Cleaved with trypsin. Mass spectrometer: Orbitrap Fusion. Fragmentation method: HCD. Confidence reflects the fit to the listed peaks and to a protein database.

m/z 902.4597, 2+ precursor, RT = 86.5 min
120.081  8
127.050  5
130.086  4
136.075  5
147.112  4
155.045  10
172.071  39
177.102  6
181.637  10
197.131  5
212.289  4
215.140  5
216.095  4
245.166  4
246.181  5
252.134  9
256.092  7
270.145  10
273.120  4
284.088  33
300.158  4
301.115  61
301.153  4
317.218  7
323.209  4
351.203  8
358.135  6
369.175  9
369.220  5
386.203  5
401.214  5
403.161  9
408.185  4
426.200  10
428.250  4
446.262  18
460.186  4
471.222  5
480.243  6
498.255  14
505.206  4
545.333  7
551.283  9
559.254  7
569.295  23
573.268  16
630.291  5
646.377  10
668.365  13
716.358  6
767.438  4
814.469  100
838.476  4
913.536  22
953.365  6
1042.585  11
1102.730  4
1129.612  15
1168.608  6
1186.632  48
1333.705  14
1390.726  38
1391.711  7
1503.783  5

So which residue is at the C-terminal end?
Lysine, symbol K.

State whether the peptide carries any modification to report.
No, none to report.

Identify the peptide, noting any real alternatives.
GNEIGFGSEVPATVEAVK - 0.99

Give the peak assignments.
147.112,y(1)
246.181,y(2)
317.218,y(3)
446.262,y(4)
545.333,y(5)
646.377,y(6)
814.469,y(8)
913.536,y(9)
1042.585,y(10)
1129.612,y(11)
1186.632,y(12)
1333.705,y(13)
1390.726,y(14)
172.071,b(2)
301.115,b(3)
471.222,b(5)
130.086,y(1)-NH3
428.250,y(4)-H2O
155.045,b(2)-NH3
284.088,b(3)-NH3
273.120,a(3)
252.134,int. PAT-H2O
270.145,int. PAT
300.158,int. EIG
498.255,int. PATVE
569.295,int. PATVEA
120.081,F immonium

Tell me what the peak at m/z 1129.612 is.
The peak at m/z 1129.612 is the ion y(11), which here means the last 11 residues (SEVPATVEAVK), charge 1+.

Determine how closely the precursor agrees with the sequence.
m/z (calc) = 902.4598; error = -0.1 ppm.